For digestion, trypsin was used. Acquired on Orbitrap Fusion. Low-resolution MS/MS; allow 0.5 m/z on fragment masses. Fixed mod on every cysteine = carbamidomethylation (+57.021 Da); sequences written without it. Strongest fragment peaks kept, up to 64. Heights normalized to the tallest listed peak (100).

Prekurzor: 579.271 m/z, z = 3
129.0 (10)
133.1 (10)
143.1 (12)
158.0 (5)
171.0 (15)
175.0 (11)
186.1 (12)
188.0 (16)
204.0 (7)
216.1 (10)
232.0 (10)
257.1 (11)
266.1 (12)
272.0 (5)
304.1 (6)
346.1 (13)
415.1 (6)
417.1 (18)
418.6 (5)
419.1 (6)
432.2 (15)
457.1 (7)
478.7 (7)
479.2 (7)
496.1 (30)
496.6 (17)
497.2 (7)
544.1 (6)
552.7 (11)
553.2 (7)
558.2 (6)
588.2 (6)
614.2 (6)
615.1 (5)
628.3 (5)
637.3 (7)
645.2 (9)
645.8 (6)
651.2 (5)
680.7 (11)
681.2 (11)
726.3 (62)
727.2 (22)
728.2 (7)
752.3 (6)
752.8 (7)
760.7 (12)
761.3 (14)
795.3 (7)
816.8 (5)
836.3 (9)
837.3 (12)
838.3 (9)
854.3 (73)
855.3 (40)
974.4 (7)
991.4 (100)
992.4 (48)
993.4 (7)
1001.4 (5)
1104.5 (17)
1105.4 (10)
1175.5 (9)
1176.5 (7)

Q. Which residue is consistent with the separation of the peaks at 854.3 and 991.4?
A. The separation is 137.1, consistent with histidine (H) at residue mass 137.1.

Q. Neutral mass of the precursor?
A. 1734.791 Da, calculated as (m/z − 1.00728) × 3.

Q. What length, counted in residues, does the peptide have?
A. The peptide is 14 residues long.

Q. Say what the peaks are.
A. 175.0 [y1], 304.1 [y2], 432.2 [y3], 726.3 [y5], 854.3 [y6], 991.4 [y7], 496.1 [y7++], 1104.5 [y8], 552.7 [y8++], 1175.5 [y9], 588.2 [y9++], 645.2 [y10++], 680.7 [y11++], 761.3 [y12++], 216.1 [b2], 158.0 [y1-NH3], 415.1 [y3-NH3], 836.3 [y6-H2O], 837.3 [y6-NH3], 974.4 [y7-NH3], 614.2 [b6-H2O], 188.0 [a2], 419.1 [a4], 727.2 [y5 M+1], 855.3 [y6 M+1], 992.4 [y7 M+1], 1105.4 [y8 M+1], 1176.5 [y9 M+1]

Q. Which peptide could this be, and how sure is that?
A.
1) NTCANAIHQFFQER 0.99

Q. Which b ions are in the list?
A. b2.